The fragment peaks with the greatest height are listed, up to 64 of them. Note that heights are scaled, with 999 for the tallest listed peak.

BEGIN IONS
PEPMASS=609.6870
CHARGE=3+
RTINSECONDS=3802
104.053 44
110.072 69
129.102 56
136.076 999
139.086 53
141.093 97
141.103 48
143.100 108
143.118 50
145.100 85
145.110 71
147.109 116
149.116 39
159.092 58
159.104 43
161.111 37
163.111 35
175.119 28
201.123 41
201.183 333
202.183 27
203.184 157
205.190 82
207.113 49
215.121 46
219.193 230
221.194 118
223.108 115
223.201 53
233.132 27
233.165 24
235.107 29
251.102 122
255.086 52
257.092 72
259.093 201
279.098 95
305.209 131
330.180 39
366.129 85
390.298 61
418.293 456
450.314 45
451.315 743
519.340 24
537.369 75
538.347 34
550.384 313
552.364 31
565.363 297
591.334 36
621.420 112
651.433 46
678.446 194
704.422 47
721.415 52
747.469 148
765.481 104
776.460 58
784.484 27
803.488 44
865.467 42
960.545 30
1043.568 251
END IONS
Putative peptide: (itraq8)-LFLSYDYAVK(itraq8) (prob. 99%)
Modifications: an iTRAQ 8-plex tag on the N-terminus and an iTRAQ 8-plex tag on K10
Theoretical neutral mass: 1826.0439 Da
Precursor error: -2.6 ppm
Backbone bonds with an ion: 8 of 9
Protein match: Prenylcysteine oxidase 1 (PCYOX1, Q9UHG3)
Organism: Homo sapiens
Residues the ladder does not order: Y5-D6
Fragment ions: imm(Y) at 136.08; int(LS) at 201.12; int(YA-CO) at 207.11; int(SY-CO) at 223.11; int(YA) at 235.11; int(SY) at 251.10; int(YD) at 279.10; whole tag at 305.21; int(SYD) at 366.13; a1 at 390.30; b1 at 418.29; y1 at 451.32; a2 at 537.37; y2 at 550.38; b2 at 565.36; y3 at 621.42; b3 at 678.45; b4-H2O at 747.47; b4 at 765.48; y4 at 784.48; b6 at 1043.57

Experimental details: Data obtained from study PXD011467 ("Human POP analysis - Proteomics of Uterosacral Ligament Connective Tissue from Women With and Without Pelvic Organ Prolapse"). Species of origin: Homo sapiens. Sample details: material: uterosacral ligament connective tissue. Digest: trypsin. For these measurements the instrument was Q Exactive.